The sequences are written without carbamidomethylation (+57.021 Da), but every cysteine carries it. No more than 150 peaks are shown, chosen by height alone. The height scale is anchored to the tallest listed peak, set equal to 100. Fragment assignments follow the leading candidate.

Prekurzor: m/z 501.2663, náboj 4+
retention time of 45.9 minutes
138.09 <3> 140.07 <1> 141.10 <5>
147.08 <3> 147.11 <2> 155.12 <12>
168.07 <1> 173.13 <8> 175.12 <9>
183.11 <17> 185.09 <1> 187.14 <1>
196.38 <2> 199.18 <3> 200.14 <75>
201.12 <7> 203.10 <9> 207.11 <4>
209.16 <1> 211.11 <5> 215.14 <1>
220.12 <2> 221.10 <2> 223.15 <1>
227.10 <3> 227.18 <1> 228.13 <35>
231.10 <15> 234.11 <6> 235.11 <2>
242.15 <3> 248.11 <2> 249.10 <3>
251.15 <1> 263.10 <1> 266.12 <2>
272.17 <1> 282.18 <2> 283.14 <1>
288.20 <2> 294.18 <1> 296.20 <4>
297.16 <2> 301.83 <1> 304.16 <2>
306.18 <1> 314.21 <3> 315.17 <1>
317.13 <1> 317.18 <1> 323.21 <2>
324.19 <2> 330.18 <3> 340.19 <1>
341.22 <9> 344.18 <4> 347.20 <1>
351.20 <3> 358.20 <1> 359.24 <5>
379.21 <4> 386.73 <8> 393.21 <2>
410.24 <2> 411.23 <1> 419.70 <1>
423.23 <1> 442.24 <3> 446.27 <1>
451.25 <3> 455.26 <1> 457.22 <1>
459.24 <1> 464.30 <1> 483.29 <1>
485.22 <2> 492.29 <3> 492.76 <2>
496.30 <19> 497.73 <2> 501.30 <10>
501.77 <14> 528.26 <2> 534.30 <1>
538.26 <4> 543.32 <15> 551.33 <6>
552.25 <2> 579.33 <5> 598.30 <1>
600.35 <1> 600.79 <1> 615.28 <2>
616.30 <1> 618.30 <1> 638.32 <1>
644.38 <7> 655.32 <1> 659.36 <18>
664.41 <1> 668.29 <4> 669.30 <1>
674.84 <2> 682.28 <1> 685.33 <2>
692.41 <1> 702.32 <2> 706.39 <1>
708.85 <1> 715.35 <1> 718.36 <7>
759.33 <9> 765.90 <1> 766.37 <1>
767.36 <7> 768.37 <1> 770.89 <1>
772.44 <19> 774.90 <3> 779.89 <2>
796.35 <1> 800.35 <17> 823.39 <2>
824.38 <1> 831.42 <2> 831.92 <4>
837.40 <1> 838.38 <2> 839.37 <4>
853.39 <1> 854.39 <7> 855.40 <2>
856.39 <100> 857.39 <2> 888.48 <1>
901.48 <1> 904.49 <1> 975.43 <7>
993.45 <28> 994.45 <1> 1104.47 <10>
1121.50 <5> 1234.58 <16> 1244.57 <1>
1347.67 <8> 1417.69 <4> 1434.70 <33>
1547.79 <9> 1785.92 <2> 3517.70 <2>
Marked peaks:
173.13 IS-CO internal
175.12 y1
183.11 IS-H2O internal
199.18 LI-CO internal
200.14 a2
201.12 IS internal
211.11 b2-NH3
227.18 LI internal
228.13 b2
242.15 LQ internal
266.12 QH internal
296.20 ISL-H2O internal
297.16 NIS-H2O internal
304.16 y2
314.21 ISL internal
315.17 NIS internal
323.21 b3-H2O
324.19 b3-NH3
341.22 b3
379.21 LQH internal
419.70 y8-H2O 2+
455.26 b4
492.29 LLQH internal
528.26 y4
552.25 y10-H2O 2+
615.28 y5
702.32 y6
708.85 y13-H2O 2+
759.33 y7
765.90 y14-NH3 2+
831.42 y15 2+
831.92 y15 2+ M+1
838.38 y8-H2O
839.37 y8-NH3
856.39 y8
857.39 y8 M+1
975.43 y9-H2O
993.45 y9
994.45 y9 M+1
1104.47 y10-NH3
1121.50 y10
1234.58 y11
1347.67 y12
1417.69 y13-NH3
1434.70 y13
1547.79 y14
Candidates, best first: {"NLINISLLQHPGSSSHER": 0.99}
Theoretical neutral mass: 2001.0392 Da | Precursor error: -1.5 ppm | Intensity explained: 57% | Backbone bonds with an ion: 15 of 17 | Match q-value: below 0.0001 | Source protein: Cullin family profile domain-containing protein (SMACR_05971, A0A8S8ZT07) | Location: 93-110 | Organism: Sordaria macrospora | Observed mass: 2001.036 Da | Order not fixed by the main ion series: N1-L2, S15-H16

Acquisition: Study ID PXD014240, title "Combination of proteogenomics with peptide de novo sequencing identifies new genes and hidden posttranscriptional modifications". Taxon: Sordaria macrospora. The sample: strain: R19027 (wild type); genotype: wild type; genome: PRJNA391581; material: mycelium; time: 7 days; medium: BMM liquid medium; method: trypsin digestion, pH 8. Proteins were digested with trypsin.